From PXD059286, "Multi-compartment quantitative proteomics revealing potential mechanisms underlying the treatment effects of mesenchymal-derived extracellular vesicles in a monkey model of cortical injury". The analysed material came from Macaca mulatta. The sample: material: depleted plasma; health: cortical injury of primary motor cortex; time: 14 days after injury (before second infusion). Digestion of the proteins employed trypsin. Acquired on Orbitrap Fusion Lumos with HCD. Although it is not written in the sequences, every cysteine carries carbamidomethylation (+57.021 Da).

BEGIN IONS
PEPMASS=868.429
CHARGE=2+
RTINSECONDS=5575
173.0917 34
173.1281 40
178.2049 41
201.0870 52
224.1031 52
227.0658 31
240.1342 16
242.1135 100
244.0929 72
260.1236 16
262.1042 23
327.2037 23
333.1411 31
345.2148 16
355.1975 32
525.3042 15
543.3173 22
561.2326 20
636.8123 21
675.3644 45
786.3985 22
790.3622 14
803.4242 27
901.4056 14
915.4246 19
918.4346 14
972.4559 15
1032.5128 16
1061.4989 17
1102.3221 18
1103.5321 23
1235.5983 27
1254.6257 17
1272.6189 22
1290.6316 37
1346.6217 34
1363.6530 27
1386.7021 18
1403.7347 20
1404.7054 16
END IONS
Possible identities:
1. ATSIQDW[+31.9898]VQKTIAEN	0.85
PTMs: dioxidation on W7; Chemical formula: C74H118N20O28; Calculated monoisotopic mass: 1734.8424 Da; Matched intensity: 66%; Order taken from the database: A1-T2, D6-V8, K10-T11, E14-N15
Fragment annotation:
173.0917,b2
201.0870,int(AE)
242.1135,b3-H2O
244.0929,y2-H2O
260.1236,b3
262.1042,y2
333.1411,y3
355.1975,b4-H2O
561.2326,int(QDW[+31.9898]V)
636.8123,b11-H2O^2
675.3644,y6
786.3985,y7-NH3
803.4242,y7
915.4246,b8-H2O
1061.4989,b9
1103.5321,y9-NH3
1235.5983,y10
1272.6189,b11-H2O
1290.6316,b11
1346.6217,y11-NH3
1363.6530,y11
1386.7021,b12-NH3
1403.7347,b12